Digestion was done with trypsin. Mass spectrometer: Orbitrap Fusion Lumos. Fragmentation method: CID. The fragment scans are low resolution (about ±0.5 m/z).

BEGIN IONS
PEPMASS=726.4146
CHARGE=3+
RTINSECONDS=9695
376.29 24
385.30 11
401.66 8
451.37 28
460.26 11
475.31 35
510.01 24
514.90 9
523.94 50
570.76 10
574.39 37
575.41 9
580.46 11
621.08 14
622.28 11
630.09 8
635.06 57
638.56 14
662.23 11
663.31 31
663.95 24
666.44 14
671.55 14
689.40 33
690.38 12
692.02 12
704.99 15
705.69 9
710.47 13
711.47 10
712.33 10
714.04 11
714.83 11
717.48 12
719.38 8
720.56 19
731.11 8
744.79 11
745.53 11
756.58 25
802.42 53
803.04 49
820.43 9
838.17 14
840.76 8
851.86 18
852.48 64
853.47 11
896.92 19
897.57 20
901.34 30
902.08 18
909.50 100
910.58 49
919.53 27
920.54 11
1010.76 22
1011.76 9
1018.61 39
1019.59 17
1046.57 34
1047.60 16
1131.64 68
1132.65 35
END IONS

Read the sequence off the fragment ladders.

The 3+ precursor ion, m/z 726.4146, has neutral mass 2176.222 Da.

For the y series, read from the C-terminus and start from water plus a proton (19.018):
y1 376.29: +357.27 = K(+229.16)
y2 475.31: +99.02 = V
y3 574.39: +99.08 = V
y4 689.40: +115.01 = D
y5 852.48: +163.08 = Y
y6 909.50: +57.02 = G
y7 1046.57: +137.07 = H
Gap between the last y ion and the whole peptide (MH+): 1130.66 = an unresolved gap

b ladder from the N-terminus, baseline proton = 1.007:
b ion 719.38: +718.37 = an unresolved gap
b ion 820.43: +101.05 = T
b ion 919.53: +99.10 = V
b ion 1018.61: +99.08 = V
b ion 1131.64: +113.03 = L/I

Putting the steps together: [gap 718.37]TVVLHGYDVVK[TMT6plex]. This is not a full sequence. Leu and Ile weigh the same, so both are written L.

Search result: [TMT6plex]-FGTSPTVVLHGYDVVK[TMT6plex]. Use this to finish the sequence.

[TMT6plex]-FGTSP weighs 718.385, for the gap of 718.37.
Whole peptide: calculated 2176.230 Da, measured 2176.222.

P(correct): 99%
Peaks accounted for: 376.29 y1+, 475.31 y2+, 510.01 b8++, 523.94 y7++, 574.39 y3+, 575.41 y3+ M+1, 580.46 y8++, 630.09 y9++, 635.06 b10++, 663.31 b11++, 689.40 y4+, 690.38 y4+ M+1, 719.38 b5+, 720.56 precursor-H2O+++, 802.42 b13++ or b6-H2O+, 820.43 b6+, 851.86 b14++, 852.48 y5+, 853.47 y5+ M+1, 909.50 y6+, 910.58 y6+ M+1, 919.53 b7+, 920.54 b7+ M+1, 1018.61 b8+, 1019.59 b8+ M+1, 1046.57 y7+, 1047.60 y7+ M+1, 1131.64 b9+, 1132.65 b9+ M+1